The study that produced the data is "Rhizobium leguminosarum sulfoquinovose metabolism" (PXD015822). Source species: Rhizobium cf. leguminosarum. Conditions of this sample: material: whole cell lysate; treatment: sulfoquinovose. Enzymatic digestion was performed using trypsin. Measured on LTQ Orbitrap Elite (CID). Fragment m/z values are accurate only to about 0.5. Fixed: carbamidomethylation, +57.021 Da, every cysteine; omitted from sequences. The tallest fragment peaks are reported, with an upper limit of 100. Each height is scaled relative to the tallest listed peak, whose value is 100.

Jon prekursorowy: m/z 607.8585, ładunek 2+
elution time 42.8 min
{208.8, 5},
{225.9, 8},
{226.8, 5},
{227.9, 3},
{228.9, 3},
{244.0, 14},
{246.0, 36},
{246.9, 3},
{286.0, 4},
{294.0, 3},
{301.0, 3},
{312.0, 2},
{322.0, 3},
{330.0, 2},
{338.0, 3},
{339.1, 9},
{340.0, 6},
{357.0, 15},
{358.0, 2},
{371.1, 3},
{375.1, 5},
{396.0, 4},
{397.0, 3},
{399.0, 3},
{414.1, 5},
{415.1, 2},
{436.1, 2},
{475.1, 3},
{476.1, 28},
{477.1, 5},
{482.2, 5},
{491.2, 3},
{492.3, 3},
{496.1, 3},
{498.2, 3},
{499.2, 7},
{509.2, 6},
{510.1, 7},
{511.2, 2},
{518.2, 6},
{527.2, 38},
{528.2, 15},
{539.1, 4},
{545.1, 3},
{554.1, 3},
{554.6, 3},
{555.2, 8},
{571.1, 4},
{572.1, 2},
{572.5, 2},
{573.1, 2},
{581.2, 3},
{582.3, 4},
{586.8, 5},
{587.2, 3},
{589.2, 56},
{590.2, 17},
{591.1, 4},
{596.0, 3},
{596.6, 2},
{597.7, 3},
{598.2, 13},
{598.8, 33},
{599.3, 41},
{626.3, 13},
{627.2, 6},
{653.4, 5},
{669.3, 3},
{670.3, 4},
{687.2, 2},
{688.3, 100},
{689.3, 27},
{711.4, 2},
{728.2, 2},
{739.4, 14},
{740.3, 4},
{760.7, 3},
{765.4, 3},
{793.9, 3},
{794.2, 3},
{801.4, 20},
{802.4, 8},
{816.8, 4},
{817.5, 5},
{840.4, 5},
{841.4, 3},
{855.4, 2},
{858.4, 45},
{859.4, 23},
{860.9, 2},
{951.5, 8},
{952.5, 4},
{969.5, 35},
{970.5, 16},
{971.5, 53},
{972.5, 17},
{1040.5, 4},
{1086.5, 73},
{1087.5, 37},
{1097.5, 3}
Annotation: 246.0 -> y_2 +AR, 375.1 -> y_3 +E, 476.1 -> y_4 +T, 589.2 -> y_5 +L, 688.3 -> y_6 +V, 801.4 -> y_7 +I, 858.4 -> y_8 +G, 971.5 -> y_9 +L, 1086.5 -> y_10 +D, 244.0 -> b_2 +KD, 357.0 -> b_3 +L, 414.1 -> b_4 +G, 527.2 -> b_5 +I, 626.3 -> b_6 +V, 739.4 -> b_7 +L, 969.5 -> b_9 +TE, 1040.5 -> b_10 +A, 670.3 -> y_6-H2O, 225.9 -> b_2-H2O, 339.1 -> b_3-H2O, 396.0 -> b_4-H2O, 509.2 -> b_5-H2O, 510.1 -> b_5-NH3, 951.5 -> b_9-H2O, 598.8 -> precursor-H2O(2+), 358.0 -> b_3 13C, 477.1 -> y_4 13C, 511.2 -> b_5-NH3 13C, 528.2 -> b_5 13C, 590.2 -> y_5 13C, 627.2 -> b_6 13C, 689.3 -> y_6 13C, 740.3 -> b_7 13C, 802.4 -> y_7 13C, 859.4 -> y_8 13C, 970.5 -> b_9 13C, 972.5 -> y_9 13C, 1087.5 -> y_10 13C
What it could be:
  KDLGIVLTEAR, 99%
Theoretical neutral mass: 1213.7030 Da
Intensity explained: 76%
Cleavages seen: 10 of 10
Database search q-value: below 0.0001
Neutral mass: 1213.702 Da
Order not shown by the fragments: none